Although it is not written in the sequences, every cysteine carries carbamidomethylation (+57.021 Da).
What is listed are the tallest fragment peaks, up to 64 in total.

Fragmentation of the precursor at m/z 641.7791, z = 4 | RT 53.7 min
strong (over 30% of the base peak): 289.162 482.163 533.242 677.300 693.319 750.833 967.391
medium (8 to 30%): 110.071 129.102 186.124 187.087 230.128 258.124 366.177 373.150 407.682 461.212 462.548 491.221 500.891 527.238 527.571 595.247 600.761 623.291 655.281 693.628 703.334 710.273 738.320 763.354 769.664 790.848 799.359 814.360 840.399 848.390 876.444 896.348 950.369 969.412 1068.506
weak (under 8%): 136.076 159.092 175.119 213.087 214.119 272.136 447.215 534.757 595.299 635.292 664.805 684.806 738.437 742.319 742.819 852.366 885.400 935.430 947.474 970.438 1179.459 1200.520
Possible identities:
1) AWDLHDNDPN(deam)GKSNNAHWSDNR [0.99]
Explained intensity: 72%; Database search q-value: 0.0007; Protein: Glycerophosphocholine phosphodiesterase GDE1 (GDE1, Q02979); Protein positions: 995-1016; Taxon: Saccharomyces cerevisiae
What each peak is:
mz,ion
967.391,b8
533.242,y14^3+
289.162,y2
677.300,y5
750.833,y13^2+
693.319,y12^2+
482.163,HDND internal
799.359,y14^2+
814.360,y6
491.221,y4
600.761,y10^2+
110.071,imm. H
462.548,y12^3+
373.150,b3
693.628,y18^3+
230.128,a2
258.124,b2
623.291,b5
186.124,GK internal
366.177,DLH internal
769.664,y20^3+
407.682,y6^2+
950.369,b8-NH3
738.320,b6
500.891,y13^3+
790.848,y14-NH3^2+
742.819,y13-NH3^2+ M+1
852.366,b7
742.319,y13-NH3^2+
213.087,DP internal
595.299,a5
684.806,y12-NH3^2+
1200.520,y10
175.119,y1
885.400,y7
664.805,y11^2+
272.136,y2-NH3
159.092,imm. W

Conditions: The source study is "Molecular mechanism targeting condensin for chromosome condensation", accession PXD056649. The sample is from Saccharomyces cerevisiae. Purified proteins crosslinked with BS3 (or EDC/NHS), resolved by SDS-PAGE, bands reduced, alkylated, digested with GluC plus trypsin or trypsin only; EASY-Spray 50 cm C18 nanoLC, Orbitrap Fusion Lumos, high/high MS and MS2 in Orbitrap. Sample conditions: material: recombinant full-length Sgo1 with condensin holo-complex; treatment: BS3 crosslinking; extract: gel band, GluC then trypsin digest. The digestion used trypsin. MS used: Orbitrap Fusion Lumos.